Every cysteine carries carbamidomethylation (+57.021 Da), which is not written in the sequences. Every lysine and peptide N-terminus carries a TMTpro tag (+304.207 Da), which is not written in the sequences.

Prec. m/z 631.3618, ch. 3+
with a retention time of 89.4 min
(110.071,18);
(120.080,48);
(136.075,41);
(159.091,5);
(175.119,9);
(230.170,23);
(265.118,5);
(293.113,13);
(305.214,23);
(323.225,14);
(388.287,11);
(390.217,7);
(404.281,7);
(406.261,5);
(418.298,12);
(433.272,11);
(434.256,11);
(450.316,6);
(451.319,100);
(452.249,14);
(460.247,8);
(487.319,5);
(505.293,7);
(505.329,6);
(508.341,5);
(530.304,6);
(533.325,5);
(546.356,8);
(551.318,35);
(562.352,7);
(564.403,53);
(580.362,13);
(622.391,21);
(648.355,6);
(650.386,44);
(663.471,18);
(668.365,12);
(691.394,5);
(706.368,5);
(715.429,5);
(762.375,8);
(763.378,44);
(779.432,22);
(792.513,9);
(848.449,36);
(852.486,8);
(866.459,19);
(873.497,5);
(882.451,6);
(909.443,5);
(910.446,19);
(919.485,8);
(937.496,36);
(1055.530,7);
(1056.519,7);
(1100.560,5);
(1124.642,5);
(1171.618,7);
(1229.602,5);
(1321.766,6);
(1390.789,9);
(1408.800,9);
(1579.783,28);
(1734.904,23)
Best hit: no confident match

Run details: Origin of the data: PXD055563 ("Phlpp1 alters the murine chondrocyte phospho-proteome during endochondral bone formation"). Sample source (organism): Mus musculus. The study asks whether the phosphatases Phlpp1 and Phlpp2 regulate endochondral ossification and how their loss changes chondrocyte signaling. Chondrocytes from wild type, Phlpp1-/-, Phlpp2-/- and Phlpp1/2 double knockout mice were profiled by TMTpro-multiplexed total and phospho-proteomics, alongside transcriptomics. Sample details: material: chondrocytes; extract: total protein (unenriched); fraction: 03. For digestion, trypsin was used. The spectra were recorded on Orbitrap Fusion Lumos.